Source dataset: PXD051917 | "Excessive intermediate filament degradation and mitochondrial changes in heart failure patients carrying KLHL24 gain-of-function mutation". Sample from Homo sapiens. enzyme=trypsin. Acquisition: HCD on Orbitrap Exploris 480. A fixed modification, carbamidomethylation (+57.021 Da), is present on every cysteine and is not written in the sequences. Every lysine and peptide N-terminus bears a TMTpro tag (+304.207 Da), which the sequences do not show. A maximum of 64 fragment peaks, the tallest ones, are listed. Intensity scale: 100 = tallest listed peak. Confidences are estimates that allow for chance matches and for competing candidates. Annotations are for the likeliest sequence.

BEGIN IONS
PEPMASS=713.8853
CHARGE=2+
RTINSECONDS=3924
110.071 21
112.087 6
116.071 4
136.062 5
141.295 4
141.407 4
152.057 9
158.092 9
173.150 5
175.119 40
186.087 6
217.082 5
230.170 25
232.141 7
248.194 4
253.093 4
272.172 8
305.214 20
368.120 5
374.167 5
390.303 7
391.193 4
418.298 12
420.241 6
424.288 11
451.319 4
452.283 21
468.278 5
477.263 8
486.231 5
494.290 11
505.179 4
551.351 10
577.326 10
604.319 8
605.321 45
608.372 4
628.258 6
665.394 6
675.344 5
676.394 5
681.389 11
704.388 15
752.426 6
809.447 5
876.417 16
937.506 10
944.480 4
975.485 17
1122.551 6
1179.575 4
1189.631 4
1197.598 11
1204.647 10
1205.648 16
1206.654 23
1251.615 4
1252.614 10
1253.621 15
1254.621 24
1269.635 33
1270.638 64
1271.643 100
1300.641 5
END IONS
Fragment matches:
- y1 +R, 175.119
- y3 +SE, 391.193
- y6 +GQV, 675.344
- y9 +GGS, 876.417
- y10 +V, 975.485
- b1 +F, 452.283
- b2 +V, 551.351
- b3 +G, 608.372
- b4 +G, 665.394
- b5 +S, 752.426
- b6 +G, 809.447
- b7 +Q, 937.506
- y1-17, 158.092
- y3-17, 374.167
- a1, 424.288
- imm R-17, 112.087
- whole tag, 305.214
Interpretation: FVGGSGQVSER
Confidence: 99%
Also possible: none found
PTMs: only the fixed ones
Theoretical neutral mass: 1425.7537 Da
Mass error: +1.7 ppm
Intensity explained: 24%
Bonds covered: 9 of 10
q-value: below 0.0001
Measured neutral mass: 1425.756 Da